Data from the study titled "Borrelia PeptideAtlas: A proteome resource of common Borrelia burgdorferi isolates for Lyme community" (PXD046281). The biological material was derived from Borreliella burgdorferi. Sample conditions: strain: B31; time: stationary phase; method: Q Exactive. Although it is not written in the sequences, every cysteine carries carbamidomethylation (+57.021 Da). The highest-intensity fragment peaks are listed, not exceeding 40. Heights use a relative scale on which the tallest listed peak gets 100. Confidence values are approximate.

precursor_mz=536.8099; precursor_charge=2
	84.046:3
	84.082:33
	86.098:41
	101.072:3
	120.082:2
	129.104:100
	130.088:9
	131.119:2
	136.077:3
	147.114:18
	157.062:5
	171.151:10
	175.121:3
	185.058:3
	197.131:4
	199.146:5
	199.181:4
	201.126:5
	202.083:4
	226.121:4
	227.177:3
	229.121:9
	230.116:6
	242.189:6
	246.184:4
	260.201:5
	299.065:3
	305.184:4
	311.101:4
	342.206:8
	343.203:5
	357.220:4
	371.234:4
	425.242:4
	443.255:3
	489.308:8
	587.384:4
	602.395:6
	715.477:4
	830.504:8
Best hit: (ac)-NSNLKDVIK - secure
Modified residues: acetylation on the N-terminus
Intensity explained: 65%
Bond coverage: 5 of 8
Fragment assignments:
	84.046:3 n/a
	84.082:33 K-NH3 immonium
	86.098:41 L/I immonium
	101.072:3 n/a
	120.082:2 n/a
	129.104:100 y(1)-H2O
	130.088:9 y(1)-NH3
	131.119:2 n/a
	136.077:3 n/a
	147.114:18 y(1)
	157.062:5 b(1)
	171.151:10 n/a
	175.121:3 n/a
	185.058:3 n/a
	197.131:4 n/a
	199.146:5 n/a
	199.181:4 n/a
	201.126:5 n/a
	202.083:4 n/a
	226.121:4 n/a
	227.177:3 n/a
	229.121:9 n/a
	230.116:6 n/a
	242.189:6 y(2)-H2O
	246.184:4 n/a
	260.201:5 y(2)
	299.065:3 n/a
	305.184:4 n/a
	311.101:4 n/a
	342.206:8 n/a
	343.203:5 internal-KDV
	357.220:4 internal-LKD
	371.234:4 n/a
	425.242:4 n/a
	443.255:3 n/a
	489.308:8 n/a
	587.384:4 n/a
	602.395:6 y(5)
	715.477:4 y(6)
	830.504:8 n/a